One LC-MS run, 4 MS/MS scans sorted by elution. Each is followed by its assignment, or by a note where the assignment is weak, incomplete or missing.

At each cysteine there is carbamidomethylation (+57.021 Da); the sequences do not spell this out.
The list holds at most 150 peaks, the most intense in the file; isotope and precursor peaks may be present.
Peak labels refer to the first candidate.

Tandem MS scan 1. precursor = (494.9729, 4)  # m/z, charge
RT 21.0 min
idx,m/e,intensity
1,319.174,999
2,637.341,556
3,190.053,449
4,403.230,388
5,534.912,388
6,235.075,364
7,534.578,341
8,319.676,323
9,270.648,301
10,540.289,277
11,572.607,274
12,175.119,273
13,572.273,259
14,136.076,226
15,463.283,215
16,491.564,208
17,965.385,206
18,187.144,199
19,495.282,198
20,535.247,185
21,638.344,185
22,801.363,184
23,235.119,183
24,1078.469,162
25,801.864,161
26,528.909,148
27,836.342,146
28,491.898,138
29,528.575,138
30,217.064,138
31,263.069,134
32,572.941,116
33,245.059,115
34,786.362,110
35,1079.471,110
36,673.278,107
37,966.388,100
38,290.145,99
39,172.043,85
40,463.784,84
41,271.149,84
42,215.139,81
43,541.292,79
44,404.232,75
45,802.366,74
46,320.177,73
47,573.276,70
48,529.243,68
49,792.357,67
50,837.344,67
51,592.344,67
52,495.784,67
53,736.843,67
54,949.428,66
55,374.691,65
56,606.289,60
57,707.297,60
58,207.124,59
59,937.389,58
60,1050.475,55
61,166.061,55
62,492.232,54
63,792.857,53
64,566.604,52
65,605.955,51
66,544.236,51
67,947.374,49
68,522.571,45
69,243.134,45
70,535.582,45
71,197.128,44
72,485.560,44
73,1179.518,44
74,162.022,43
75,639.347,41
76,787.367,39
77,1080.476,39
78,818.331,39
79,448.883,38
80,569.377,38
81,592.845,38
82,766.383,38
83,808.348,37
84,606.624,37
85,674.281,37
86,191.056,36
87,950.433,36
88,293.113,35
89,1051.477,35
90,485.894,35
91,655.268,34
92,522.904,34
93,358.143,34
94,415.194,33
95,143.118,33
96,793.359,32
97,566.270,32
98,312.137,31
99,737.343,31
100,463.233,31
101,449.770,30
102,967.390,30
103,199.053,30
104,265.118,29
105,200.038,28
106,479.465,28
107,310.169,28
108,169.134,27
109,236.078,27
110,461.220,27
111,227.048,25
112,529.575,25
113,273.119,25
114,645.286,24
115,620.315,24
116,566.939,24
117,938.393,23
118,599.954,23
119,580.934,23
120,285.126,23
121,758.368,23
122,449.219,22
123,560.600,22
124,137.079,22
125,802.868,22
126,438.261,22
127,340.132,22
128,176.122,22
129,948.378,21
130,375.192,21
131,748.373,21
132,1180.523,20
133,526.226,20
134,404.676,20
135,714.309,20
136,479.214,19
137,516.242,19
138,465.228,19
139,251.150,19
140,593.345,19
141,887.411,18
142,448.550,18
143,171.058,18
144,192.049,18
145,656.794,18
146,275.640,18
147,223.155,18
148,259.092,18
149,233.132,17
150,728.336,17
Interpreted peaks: none
Shortlist: unidentified

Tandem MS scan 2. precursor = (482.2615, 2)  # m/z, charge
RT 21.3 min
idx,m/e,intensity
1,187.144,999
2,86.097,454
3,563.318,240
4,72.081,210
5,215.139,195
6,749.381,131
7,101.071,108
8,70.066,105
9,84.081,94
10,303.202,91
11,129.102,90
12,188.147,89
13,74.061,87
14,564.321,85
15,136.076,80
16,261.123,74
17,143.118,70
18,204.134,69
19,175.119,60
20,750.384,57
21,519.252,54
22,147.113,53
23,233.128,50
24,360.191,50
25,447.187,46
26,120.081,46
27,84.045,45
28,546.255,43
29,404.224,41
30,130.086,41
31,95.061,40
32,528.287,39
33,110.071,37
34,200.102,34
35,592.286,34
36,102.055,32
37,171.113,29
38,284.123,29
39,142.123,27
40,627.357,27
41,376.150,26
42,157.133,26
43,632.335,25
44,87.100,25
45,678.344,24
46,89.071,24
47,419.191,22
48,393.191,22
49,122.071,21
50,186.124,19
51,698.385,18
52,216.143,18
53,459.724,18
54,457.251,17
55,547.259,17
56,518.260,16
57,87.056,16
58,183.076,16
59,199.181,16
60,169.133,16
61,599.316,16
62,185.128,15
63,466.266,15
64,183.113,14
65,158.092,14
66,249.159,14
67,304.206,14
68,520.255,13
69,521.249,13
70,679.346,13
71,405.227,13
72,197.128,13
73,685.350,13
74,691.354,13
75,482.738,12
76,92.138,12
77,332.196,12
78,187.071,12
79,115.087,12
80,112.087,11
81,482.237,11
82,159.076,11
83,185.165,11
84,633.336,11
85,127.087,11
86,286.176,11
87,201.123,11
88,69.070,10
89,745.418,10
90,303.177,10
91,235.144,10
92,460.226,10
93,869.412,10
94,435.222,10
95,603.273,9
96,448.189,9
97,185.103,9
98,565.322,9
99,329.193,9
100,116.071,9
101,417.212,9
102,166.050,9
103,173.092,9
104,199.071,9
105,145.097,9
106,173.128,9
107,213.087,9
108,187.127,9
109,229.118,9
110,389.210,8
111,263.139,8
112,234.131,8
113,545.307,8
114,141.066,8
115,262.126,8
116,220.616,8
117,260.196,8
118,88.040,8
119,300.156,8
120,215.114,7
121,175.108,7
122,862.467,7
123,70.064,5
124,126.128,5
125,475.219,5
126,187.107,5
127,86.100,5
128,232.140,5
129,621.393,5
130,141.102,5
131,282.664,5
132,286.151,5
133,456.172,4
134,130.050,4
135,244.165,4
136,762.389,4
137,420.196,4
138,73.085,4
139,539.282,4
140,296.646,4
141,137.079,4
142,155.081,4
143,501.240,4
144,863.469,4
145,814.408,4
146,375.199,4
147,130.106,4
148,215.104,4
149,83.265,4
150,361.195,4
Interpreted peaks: 147.113: y1 | 204.134: y2 | 303.202: y3 | 563.318: y5 | 678.344: y6 | 749.381: y7 | 375.199: y7++ | 862.467: y8 | 215.139: b2 | 286.176: b3 | 129.102: y1-H2O | 130.086: y1-NH3 | 186.124: y2-H2O | 187.107: y2-NH3 | 197.128: b2-H2O | 74.061: a1 | 187.144: a2 | 157.133: IA-CO internal | 159.076: AD-CO internal | 185.128: IA internal | 187.071: AD internal | 233.128: P[Oxidation]F-CO internal | 261.123: P[Oxidation]F internal | 300.156: IAD internal | 360.191: P[Oxidation]FV internal | 376.150: DP[Oxidation]F internal | 417.212: P[Oxidation]FVG internal | 447.187: ADP[Oxidation]F internal | 475.219: DP[Oxidation]FV internal | 70.066: immonium P | 72.081: immonium V | 84.081: immonium K-NH3 | 86.097: immonium L/I | 88.040: immonium D | 120.081: immonium F | 73.085: immonium V iso1 | 87.100: immonium L/I iso1 | 130.106: y1-H2O iso1 | 188.147: a2 iso1 | 216.143: b2 iso1 | 234.131: P[Oxidation]F-CO internal iso1 | 262.126: P[Oxidation]F internal iso1 | 304.206: y3 iso1 | 361.195: P[Oxidation]FV internal iso1 | 448.189: ADP[Oxidation]F internal iso1 | 564.321: y5 iso1 | 565.322: y5 iso2 | 679.346: y6 iso1 | 750.384: y7 iso1 | 863.469: y8 iso1
Shortlist:
  TIADP[Oxidation]FVGK [0.60]

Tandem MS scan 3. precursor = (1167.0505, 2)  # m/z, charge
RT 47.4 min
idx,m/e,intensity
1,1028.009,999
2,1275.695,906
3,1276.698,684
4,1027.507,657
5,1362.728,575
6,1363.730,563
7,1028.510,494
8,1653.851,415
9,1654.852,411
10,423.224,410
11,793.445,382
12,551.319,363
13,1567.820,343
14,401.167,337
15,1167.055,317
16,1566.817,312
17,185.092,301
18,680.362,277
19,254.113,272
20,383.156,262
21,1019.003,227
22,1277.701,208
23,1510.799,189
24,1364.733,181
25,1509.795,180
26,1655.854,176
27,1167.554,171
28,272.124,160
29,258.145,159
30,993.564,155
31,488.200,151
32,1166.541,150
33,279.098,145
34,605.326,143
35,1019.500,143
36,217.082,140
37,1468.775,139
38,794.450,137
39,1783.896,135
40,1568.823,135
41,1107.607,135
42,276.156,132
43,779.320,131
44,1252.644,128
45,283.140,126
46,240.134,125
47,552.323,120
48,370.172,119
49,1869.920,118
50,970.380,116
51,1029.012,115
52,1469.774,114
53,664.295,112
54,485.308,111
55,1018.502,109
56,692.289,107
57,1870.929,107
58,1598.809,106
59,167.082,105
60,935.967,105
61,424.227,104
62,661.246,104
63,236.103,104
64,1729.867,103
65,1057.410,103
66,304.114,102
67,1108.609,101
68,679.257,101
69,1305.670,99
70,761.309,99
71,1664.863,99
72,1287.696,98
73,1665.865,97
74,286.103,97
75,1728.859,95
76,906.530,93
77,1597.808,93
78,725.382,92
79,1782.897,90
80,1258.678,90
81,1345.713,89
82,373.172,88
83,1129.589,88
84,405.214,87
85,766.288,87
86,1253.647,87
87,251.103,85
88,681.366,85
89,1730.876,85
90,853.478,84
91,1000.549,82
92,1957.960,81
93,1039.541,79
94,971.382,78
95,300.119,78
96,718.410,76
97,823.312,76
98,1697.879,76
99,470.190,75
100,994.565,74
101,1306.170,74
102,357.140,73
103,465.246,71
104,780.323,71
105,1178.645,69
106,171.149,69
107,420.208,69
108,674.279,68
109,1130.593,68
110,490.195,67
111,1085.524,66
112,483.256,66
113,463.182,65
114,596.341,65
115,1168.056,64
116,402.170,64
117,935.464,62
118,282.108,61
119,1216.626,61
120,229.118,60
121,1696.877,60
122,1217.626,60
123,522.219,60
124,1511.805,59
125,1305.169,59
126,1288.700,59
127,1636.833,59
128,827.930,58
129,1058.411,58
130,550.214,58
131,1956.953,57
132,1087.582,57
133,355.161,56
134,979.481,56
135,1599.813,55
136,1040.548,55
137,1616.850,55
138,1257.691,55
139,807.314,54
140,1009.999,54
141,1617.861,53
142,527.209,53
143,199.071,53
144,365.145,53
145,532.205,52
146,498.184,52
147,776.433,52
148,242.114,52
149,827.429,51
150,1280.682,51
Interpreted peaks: 276.156: y2 | 423.224: y3 | 551.319: y4 | 680.362: y5 | 793.445: y6 | 906.530: y7 | 993.564: y8 | 1107.607: y9 | 1178.645: y10 | 1275.695: y11 | 1362.728: y12 | 1509.795: y13 | 1566.817: y14 | 1653.851: y15 | 827.429: y15++ | 1782.897: y16 | 1869.920: y17 | 935.464: y17++ | 1956.953: y18 | 1027.507: y19++ | 279.098: b2 | 463.182: b4 | 550.214: b5 | 679.257: b6 | 766.288: b7 | 823.312: b8 | 970.380: b9 | 1057.410: b10 | 258.145: y2-H2O | 405.214: y3-H2O | 1257.691: y11-H2O | 1258.678: y11-NH3 | 1636.833: y15-NH3 | 1018.502: y19-H2O++ | 1019.003: y19-NH3++ | 532.205: b5-H2O | 661.246: b6-H2O | 251.103: a2 | 522.219: a5 | 167.082: PS-H2O internal | 185.092: PS internal | 199.071: SE-H2O internal | 217.082: SE internal | 254.113: PSS-H2O internal | 272.124: PSS internal | 282.108: DPS-H2O internal | 283.140: PAN internal | 286.103: SSE-H2O internal | 300.119: DPS internal | 304.114: SSE internal | 370.172: SPAN internal | 401.167: PSSE internal | 483.256: PANSI internal | 488.200: PSSES internal | 596.341: PANSIL internal | 402.170: PSSE internal iso1 | 424.227: y3 iso1 | 552.323: y4 iso1 | 681.366: y5 iso1 | 794.450: y6 iso1 | 827.930: y15++ iso1 | 935.967: y17++ iso1 | 971.382: b9 iso1 | 994.565: y8 iso1 | 1019.500: y19-NH3++ iso1 | 1028.009: y19++ iso1 | 1028.510: y19++ iso2 | 1029.012: y19++ iso3 | 1058.411: b10 iso1 | 1108.609: y9 iso1 | 1276.698: y11 iso1 | 1277.701: y11 iso2 | 1363.730: y12 iso1 | 1364.733: y12 iso2 | 1510.799: y13 iso1 | 1511.805: y13 iso2 | 1567.820: y14 iso1 | 1568.823: y14 iso2 | 1654.852: y15 iso1 | 1655.854: y15 iso2 | 1783.896: y16 iso1 | 1870.929: y17 iso1 | 1957.960: y18 iso1
Shortlist:
  YDPSSESGFSPANSILEKFEK via the M+1 peak [0.99]
Calculated monoisotopic mass: 2331.0907 Da
Intensity explained: 72%
Protein: Beta-glucosidase A (bglA, P26208)

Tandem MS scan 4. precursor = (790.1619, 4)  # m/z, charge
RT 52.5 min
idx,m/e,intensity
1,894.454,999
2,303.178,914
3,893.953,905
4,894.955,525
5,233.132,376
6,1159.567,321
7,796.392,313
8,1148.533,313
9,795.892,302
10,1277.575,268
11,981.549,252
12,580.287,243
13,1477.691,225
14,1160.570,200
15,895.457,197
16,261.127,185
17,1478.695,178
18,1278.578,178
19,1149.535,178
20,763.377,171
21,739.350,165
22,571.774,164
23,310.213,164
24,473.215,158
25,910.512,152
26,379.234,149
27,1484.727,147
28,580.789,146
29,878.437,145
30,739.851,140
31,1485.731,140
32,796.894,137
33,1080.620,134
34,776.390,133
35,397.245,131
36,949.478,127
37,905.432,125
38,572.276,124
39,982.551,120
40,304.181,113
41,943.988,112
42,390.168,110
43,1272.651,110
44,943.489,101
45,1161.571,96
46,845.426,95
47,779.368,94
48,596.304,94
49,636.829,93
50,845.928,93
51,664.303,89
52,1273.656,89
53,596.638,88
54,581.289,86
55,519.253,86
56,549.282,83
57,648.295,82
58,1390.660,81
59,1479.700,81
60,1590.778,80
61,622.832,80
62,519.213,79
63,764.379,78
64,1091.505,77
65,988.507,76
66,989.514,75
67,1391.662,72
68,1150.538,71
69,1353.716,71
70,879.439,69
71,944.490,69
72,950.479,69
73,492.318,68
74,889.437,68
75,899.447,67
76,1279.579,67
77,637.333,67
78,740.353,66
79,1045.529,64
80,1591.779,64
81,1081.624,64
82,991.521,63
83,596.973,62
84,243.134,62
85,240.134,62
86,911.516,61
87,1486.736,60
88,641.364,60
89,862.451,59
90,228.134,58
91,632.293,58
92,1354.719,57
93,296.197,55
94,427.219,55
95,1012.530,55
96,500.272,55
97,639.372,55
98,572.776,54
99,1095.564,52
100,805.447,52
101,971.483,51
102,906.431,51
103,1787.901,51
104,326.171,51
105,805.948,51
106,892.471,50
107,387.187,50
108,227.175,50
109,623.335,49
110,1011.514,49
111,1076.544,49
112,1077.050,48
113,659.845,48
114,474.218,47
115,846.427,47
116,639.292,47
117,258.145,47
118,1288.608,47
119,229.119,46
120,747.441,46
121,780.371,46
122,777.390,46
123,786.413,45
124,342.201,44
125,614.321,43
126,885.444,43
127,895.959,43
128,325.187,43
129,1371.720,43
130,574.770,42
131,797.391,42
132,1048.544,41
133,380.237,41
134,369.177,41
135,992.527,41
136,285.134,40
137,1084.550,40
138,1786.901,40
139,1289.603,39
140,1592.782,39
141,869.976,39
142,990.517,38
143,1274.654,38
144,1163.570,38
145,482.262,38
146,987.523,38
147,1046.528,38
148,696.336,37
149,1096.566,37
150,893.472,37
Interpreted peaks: 303.178: y2 | 519.253: y4 | 648.295: y5 | 776.390: y6 | 905.432: y7 | 1091.505: y8 | 1148.533: y9 | 574.770: y9++ | 1277.575: y10 | 639.292: y10++ | 1390.660: y11 | 1477.691: y12 | 739.350: y12++ | 1590.778: y13 | 795.892: y13++ | 845.426: y14++ | 1786.901: y15 | 893.953: y15++ | 596.304: y15+++ | 943.489: y16++ | 261.127: b2 | 390.168: b3 | 519.213: b4 | 632.293: b5 | 889.437: b7 | 988.507: b8 | 1045.529: b9 | 1159.567: b10 | 580.287: b10++ | 1272.651: b11 | 636.829: b11++ | 1371.720: b12 | 885.444: y15-NH3++ | 991.521: y17-NH3++ | 1048.544: y18-NH3++ | 326.171: b3-CH4SO | 971.483: b8-NH3 | 1095.564: b10-CH4SO | 571.774: b10-NH3++ | 1353.716: b12-H2O | 233.132: a2 | 228.134: NI internal | 229.119: EV internal | 240.134: KE-H2O internal | 243.134: IE internal | 258.145: KE internal | 296.197: VPV internal | 310.213: IVP internal | 369.177: EKE-H2O internal | 387.187: EKE internal | 397.245: PVIS internal | 474.218: KETD internal | 500.272: EQ[Deamidated]LK internal | 639.372: PVISIE internal | 304.181: y2 iso1 | 572.276: b10-NH3++ iso1 | 572.776: b10-NH3++ iso2 | 580.789: b10++ iso1 | 581.289: b10++ iso2 | 596.638: y15+++ iso1 | 596.973: y15+++ iso2 | 637.333: b11++ iso1 | 739.851: y12++ iso1 | 740.353: y12++ iso2 | 777.390: y6 iso1 | 796.392: y13++ iso1 | 796.894: y13++ iso2 | 797.391: y13++ iso3 | 845.928: y14++ iso1 | 846.427: y14++ iso2 | 894.454: y15++ iso1 | 894.955: y15++ iso2 | 895.457: y15++ iso3 | 906.431: y7 iso1 | 943.988: y16++ iso1 | 944.490: y16++ iso2 | 989.514: b8 iso1 | 990.517: b8 iso2 | 1046.528: b9 iso1 | 1096.566: b10-CH4SO iso1 | 1149.535: y9 iso1 | 1150.538: y9 iso2 | 1160.570: b10 iso1 | 1161.571: b10 iso2 | 1273.656: b11 iso1 | 1274.654: b11 iso2 | 1278.578: y10 iso1 | 1279.579: y10 iso2 | 1354.719: b12-H2O iso1 | 1391.662: y11 iso1 | 1478.695: y12 iso1 | 1479.700: y12 iso2 | 1591.779: y13 iso1 | 1592.782: y13 iso2 | 1787.901: y15 iso1
Shortlist:
  M[Oxidation]IEQ[Deamidated]LKEVGNIVPVISIEGWEKETDQR [0.98]
Calculated monoisotopic mass: 3156.6013 Da
Intensity explained: 76%
Protein: Fe-S oxidoreductase (COPRO5265_1239, B5Y9U8)

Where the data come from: Sample conditions: organism: SEM1b microbial consortium (Ruminiclostridium thermocellum, Coprothermobacter proteolyticus, Methanothermobacter thermautotrophicus and others); material: cells from culture; medium: spruce cellulose medium; time: 23 h. Cleavage enzyme: trypsin. The spectra come from Q Exactive, and fragmentation was by HCD.